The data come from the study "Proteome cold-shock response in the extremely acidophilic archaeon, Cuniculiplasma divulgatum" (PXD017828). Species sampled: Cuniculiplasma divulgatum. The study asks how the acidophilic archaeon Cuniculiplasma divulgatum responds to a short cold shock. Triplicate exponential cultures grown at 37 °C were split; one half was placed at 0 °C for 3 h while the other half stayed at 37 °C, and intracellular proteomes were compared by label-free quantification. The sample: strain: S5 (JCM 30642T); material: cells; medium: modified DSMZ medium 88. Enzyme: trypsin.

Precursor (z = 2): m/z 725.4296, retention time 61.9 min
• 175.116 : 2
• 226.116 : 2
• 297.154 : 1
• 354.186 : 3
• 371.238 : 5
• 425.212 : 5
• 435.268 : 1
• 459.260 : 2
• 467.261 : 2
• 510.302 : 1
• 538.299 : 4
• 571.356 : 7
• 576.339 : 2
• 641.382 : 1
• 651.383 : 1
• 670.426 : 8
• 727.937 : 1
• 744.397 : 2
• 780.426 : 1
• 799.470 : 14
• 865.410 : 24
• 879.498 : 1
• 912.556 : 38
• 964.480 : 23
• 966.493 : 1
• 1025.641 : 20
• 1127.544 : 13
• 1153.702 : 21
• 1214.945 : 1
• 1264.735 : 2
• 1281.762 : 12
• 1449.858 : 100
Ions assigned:
175.116 y_1
371.238 y_3
571.356 y_5
670.426 y_6
799.470 y_7
912.556 y_8
1025.641 y_9
1153.702 y_10
1281.762 y_11
641.382 y_11^2
297.154 b_3
425.212 b_4
538.299 b_5
651.383 b_6
780.426 b_7
879.498 b_8
1264.735 y_11-17
510.302 a_5
467.261 int PQQI
Potential peptides:
#1 APQQILEVSLPVR | fairly high, 90%
Mods: none
Formula: C65H112N18O19
Matched intensity: 45%
Bond coverage: 9 of 12
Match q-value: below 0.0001
Stretches of unproven order: A1-P2, S9-L10, P11-V12